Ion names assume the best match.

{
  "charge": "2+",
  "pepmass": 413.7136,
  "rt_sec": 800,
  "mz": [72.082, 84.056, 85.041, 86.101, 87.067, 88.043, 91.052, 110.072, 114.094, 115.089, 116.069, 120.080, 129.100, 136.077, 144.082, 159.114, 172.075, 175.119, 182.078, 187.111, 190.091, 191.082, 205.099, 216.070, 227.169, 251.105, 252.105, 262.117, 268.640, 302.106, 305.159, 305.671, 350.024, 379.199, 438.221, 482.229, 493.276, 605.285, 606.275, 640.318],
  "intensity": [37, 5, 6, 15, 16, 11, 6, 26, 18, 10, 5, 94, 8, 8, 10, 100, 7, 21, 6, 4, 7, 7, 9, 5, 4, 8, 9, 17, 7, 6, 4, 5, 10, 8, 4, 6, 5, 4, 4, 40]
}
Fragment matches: a2 (159.11), imm. F (120.08), y5 (640.32), imm. V (72.08), y1 (175.12), internal FN (262.12), internal GF (205.10), y3 (379.20), internal NG (172.08), y2-NH3 (305.16), b2 (187.11)
What it could be:
1) SVFNGFR [probable, 95%]
PTMs: none | Molecular formula: C38H55N11O10 | Precursor error: -0.8 ppm | Share of listed intensity explained: 58% | Protein: Phosphate carrier protein, mitochondrial (PiC, A0A7M7R8K0) | Position in protein: 95-101 | Organism: Apis mellifera | Observed mass: 825.413 Da

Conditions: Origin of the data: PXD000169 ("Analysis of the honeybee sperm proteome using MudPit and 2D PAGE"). In terms of species, the sample is from Apis mellifera. The protease used was trypsin.